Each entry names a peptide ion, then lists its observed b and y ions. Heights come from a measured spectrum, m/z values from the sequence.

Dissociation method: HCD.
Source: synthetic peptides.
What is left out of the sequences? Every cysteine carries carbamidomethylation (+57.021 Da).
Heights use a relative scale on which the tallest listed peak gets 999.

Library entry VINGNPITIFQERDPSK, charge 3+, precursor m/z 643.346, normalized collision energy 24
147.113[24] (y1)
213.160[174] (b2)
234.145[13] (y2)
327.203[29] (b3)
331.198[73] (y3)
384.224[7] (b4)
498.267[29] (b5)
560.293[4] (y9++)
602.326[7] (y5)
667.359[6] (y11++)
715.886[240] (y12++)
772.907[39] (y13++)
799.420[13] (b14++)
801.418[146] (y14++)
858.439[999] (y15++)
859.427[182] (y7)
914.981[77] (y16++)
1006.495[10] (y8)
1220.627[6] (y10)

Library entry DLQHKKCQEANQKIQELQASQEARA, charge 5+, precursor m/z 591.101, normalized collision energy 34
229.118[167] (b2)
246.156[193] (y2)
287.651[60] (y5++)
317.193[650] (y3)
331.167[87] (y6++)
357.177[41] (b3)
375.716[36] (b6++)
446.236[953] (y4)
494.236[126] (b4)
494.237[126] (b12+++)
519.761[60] (b8++)
574.294[999] (y5)
574.630[116] (b14+++)
584.282[166] (b9++)
617.316[189] (b15+++)
619.801[147] (b10++)
622.331[97] (b5)
660.330[443] (b16+++)
661.326[675] (y6)
676.822[152] (b11++)
681.347[81] (y18+++)
698.025[185] (b17+++)
732.363[420] (y7)
740.711[64] (b18+++)
740.852[494] (b12++)
764.390[90] (b19+++)
804.899[178] (b13++)
860.422[185] (y8)
861.441[166] (b14++)
925.471[92] (b15++)
989.992[73] (b16++)

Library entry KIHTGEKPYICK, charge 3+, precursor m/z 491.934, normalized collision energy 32
147.113[185] (y1)
242.186[70] (b2)
307.143[722] (y2)
333.682[14] (b6++)
340.675[777] (y5++)
379.245[132] (b3)
397.730[125] (b7++)
404.723[66] (y6++)
420.228[348] (y3)
446.256[37] (b8++)
469.244[21] (y7++)
497.755[61] (y8++)
527.788[53] (b9++)
537.314[24] (b5)
548.279[268] (y9++)
583.291[357] (y4)
616.808[634] (y10++)
664.345[126] (b11++)
666.357[215] (b6)
673.350[261] (y11++)
680.344[999] (y5)
794.452[154] (b7)
808.439[59] (y6)
937.481[21] (y7)
994.503[133] (y8)
1095.550[157] (y9)

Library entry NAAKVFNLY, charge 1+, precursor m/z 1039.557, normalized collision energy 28
186.087[247] (b2)
257.124[369] (b3)
295.165[17] (y2)
385.219[269] (b4)
409.208[15] (y3)
484.288[999] (b5)
556.277[24] (y4)
631.356[527] (b6)
655.345[21] (y5)
745.399[207] (b7)
783.440[193] (y6)
854.477[142] (y7)
858.483[569] (b8)
925.514[31] (y8)

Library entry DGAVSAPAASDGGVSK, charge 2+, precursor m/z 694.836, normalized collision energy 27
147.113[44] (y1)
173.056[57] (b2)
234.145[22] (y2)
244.093[514] (b3)
343.161[122] (b4)
430.193[54] (b5)
444.725[105] (y10++)
447.256[55] (y5)
480.243[24] (y11++)
501.230[101] (b6)
562.283[24] (y6)
573.293[23] (y13++)
649.315[47] (y7)
720.352[51] (y8)
791.389[34] (y9)
888.442[999] (y10)
959.479[183] (y11)
1046.511[439] (y12)
1145.580[44] (y13)

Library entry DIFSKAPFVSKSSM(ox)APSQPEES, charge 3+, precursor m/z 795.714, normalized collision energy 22
229.118[53] (b2)
235.092[83] (y2)
376.187[19] (b3)
461.188[808] (y4)
463.219[23] (b4)
546.790[13] (b10++)
589.246[24] (y5)
591.314[41] (b5)
662.351[103] (b6)
697.869[11] (b13++)
771.387[94] (b14++)
773.331[131] (y7)
806.906[222] (b15++)
844.368[46] (y8)
855.432[26] (b16++)
898.948[49] (b17++)
906.472[34] (b8)
962.977[999] (b18++)
1005.540[93] (b9)
1011.504[11] (b19++)
1076.025[147] (b20++)
1079.012[13] (y20++)
1092.572[31] (b10)
1140.546[17] (b21++)

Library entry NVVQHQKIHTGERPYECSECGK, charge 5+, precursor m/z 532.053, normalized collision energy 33
147.113[404] (y1)
204.134[482] (y2)
214.119[237] (b2)
364.165[784] (y3)
493.208[322] (y4)
570.572[167] (y14+++)
580.240[335] (y5)
608.266[134] (y15+++)
693.651[198] (y17+++)
736.301[450] (y12++)
739.337[999] (y18+++)
786.825[631] (y13++)
855.354[577] (y14++)
975.943[194] (y16++)

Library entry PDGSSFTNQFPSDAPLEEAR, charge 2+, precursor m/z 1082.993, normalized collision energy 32
175.119[69] (y1)
213.087[70] (b2)
246.156[134] (y2)
270.108[93] (b3)
357.140[98] (b4)
375.199[91] (y3)
444.173[49] (b5)
504.241[29] (y4)
591.241[48] (b6)
616.301[12] (y11++)
617.325[17] (y5)
692.289[38] (b7)
714.378[237] (y6)
785.415[557] (y7)
806.332[58] (b8)
900.442[52] (y8)
934.390[86] (b9)
987.474[81] (y9)
1081.458[52] (b10)
1084.527[999] (y10)
1231.595[293] (y11)
1359.654[88] (y12)
1380.570[13] (b13)
1473.697[108] (y13)
1574.745[105] (y14)
1721.813[27] (y15)
1808.845[14] (y16)